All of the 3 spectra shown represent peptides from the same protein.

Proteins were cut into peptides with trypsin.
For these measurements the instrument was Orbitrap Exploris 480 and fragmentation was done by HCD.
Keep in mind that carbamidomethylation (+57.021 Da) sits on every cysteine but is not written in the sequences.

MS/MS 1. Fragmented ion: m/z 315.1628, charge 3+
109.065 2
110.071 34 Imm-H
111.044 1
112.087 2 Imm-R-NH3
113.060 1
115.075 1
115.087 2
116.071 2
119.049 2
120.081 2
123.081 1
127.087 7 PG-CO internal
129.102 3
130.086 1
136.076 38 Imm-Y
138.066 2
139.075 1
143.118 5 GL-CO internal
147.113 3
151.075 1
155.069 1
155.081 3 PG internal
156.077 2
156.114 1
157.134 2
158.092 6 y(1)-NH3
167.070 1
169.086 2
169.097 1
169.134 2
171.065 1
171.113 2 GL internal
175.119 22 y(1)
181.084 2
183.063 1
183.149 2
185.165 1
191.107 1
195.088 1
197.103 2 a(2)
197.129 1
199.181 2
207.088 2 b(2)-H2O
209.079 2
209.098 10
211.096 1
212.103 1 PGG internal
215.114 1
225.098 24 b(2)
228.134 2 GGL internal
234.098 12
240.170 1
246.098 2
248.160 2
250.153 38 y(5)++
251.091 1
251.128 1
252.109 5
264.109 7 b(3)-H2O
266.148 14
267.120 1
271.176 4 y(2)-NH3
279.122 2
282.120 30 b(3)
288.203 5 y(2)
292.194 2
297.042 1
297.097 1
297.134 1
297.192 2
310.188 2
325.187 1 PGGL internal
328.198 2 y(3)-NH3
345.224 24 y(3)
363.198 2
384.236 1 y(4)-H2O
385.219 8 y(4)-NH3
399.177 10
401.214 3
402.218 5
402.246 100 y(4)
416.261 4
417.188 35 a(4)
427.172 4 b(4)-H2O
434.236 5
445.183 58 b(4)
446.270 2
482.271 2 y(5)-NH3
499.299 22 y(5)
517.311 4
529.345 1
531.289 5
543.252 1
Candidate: HSGYPGGLR
Conf.: very strong

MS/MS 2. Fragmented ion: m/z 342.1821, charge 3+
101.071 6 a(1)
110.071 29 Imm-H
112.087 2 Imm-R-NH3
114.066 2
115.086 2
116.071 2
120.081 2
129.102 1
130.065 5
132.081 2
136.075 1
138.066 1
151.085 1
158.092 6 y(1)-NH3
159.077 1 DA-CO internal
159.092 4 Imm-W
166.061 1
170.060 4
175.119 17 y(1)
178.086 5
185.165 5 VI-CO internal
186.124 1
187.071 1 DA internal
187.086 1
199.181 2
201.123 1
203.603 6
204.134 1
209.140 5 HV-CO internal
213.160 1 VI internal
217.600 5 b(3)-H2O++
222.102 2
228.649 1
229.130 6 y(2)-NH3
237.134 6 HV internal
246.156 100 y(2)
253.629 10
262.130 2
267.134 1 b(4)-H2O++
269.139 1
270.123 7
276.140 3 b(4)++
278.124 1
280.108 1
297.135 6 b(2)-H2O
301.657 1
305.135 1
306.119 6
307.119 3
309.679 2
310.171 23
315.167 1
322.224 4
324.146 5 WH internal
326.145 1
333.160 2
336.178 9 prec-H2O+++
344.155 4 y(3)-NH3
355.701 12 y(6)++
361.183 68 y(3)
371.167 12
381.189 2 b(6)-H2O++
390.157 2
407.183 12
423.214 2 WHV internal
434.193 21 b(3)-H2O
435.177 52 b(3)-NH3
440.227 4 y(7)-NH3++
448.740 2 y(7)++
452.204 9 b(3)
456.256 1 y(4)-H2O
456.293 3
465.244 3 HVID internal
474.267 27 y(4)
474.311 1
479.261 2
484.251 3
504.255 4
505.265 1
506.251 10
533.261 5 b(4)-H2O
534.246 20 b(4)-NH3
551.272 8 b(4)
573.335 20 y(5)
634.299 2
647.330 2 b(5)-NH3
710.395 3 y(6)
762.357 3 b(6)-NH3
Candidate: QWHVIDAR
Conf.: very strong

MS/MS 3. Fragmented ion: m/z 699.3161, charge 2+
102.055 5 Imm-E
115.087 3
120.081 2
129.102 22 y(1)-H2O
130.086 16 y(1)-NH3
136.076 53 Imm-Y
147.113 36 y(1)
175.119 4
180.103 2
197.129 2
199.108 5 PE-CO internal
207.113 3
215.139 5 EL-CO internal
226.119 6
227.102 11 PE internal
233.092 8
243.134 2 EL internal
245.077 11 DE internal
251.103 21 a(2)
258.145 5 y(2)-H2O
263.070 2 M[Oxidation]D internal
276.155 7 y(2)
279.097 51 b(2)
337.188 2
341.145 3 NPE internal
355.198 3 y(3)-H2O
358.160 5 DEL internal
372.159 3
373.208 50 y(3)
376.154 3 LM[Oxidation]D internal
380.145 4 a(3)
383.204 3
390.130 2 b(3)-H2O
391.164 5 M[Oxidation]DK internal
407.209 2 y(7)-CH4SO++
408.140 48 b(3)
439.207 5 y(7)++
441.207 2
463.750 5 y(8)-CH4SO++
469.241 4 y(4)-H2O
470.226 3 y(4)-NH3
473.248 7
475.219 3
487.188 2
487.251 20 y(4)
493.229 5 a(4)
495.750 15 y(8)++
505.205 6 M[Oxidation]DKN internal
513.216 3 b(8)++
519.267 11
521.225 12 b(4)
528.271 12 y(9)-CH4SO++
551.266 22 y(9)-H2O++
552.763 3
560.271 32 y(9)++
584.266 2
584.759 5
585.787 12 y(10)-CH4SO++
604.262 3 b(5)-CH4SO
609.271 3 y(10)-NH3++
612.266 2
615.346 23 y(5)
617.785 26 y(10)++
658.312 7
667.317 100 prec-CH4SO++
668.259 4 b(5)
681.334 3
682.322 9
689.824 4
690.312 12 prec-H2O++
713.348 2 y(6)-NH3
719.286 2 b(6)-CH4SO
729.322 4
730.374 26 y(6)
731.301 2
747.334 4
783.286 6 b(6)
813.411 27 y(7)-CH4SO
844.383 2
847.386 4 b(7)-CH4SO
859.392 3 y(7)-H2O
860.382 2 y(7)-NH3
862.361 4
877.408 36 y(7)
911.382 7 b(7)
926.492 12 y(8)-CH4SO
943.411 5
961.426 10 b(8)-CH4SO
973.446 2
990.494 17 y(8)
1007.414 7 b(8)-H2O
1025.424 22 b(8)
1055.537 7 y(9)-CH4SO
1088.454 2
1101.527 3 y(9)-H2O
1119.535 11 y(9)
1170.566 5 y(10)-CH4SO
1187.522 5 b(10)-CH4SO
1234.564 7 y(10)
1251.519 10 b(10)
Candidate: YDELM[Oxidation]DKNPEK
Conf.: very strong

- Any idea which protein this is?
  Large ribosomal subunit protein uL13 (rplM, A0A2A2UIL4, Streptomyces albidoflavus).

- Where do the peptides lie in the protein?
  QWHVIDAR (14-21), HSGYPGGLR (77-85), YDELMDKNPEK (89-99).

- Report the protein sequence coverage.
  19% of the sequence (28 out of 147 residues).